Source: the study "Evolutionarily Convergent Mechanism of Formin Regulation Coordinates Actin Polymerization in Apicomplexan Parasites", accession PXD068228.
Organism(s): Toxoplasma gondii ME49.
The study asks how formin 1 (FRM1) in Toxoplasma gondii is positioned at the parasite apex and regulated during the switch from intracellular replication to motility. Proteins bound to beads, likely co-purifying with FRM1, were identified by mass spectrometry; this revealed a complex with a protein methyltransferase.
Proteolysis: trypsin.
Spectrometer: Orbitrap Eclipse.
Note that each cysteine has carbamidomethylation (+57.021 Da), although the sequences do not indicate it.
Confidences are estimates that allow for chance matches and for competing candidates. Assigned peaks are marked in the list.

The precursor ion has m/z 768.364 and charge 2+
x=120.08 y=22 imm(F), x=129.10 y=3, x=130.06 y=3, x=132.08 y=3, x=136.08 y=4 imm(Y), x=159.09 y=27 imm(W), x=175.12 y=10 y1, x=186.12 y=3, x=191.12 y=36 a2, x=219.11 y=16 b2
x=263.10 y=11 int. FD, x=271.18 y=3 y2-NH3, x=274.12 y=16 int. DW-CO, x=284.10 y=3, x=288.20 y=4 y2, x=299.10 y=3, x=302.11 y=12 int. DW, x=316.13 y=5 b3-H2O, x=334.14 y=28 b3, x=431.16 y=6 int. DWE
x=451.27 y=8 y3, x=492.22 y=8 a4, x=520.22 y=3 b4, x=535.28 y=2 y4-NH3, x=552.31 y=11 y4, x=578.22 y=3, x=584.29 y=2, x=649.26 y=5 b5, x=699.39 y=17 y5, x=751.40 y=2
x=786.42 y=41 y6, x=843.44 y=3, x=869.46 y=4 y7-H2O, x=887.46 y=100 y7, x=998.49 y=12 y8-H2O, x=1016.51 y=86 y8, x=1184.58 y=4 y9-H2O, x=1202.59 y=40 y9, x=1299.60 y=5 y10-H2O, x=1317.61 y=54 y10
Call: AFDWETSFTYLR
Reliability: 99%
PTMs: none
Theoretical neutral mass: 1534.7092 Da
Matched intensity: 95%
Taxon: Toxoplasma gondii
Precursor neutral mass: 1534.713 Da
Order not shown by the fragments: A1-F2